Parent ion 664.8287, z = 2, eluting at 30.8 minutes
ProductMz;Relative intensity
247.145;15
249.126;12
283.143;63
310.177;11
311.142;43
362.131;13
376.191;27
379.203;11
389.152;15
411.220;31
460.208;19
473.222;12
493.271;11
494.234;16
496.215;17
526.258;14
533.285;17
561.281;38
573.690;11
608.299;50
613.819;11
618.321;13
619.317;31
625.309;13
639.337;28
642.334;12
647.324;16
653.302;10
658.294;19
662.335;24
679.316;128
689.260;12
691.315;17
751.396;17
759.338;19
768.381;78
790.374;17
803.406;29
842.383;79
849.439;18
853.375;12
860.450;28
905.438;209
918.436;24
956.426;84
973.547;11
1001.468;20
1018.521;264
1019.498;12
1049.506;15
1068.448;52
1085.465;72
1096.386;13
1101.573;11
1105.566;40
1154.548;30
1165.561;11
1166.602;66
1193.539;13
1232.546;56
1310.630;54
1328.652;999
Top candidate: YFLHEIDTYK
Certainty: confident
Molecular formula: C64H89N13O18 | Bond coverage: 7 of 9 | Precursor neutral mass: 1327.643 Da
Fragment annotation:
| m/z | ion |
|---|---|
| 310.18 | y2 |
| 411.22 | y3 |
| 526.26 | y4 |
| 639.34 | y5 |
| 768.38 | y6 |
| 905.44 | y7 |
| 1018.52 | y8 |
| 311.14 | b2 |
| 561.28 | b4 |
| 803.41 | b6 |
| 918.44 | b7 |
| 1019.50 | b8 |
| 1001.47 | b8-H2O |
| 283.14 | a2 |
| 533.29 | a4 |
| 1328.65 | precursor |

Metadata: The analysed material came from Flavobacterium johnsoniae. The proteins had been digested by trypsin. Spectrometer: timsTOF Pro.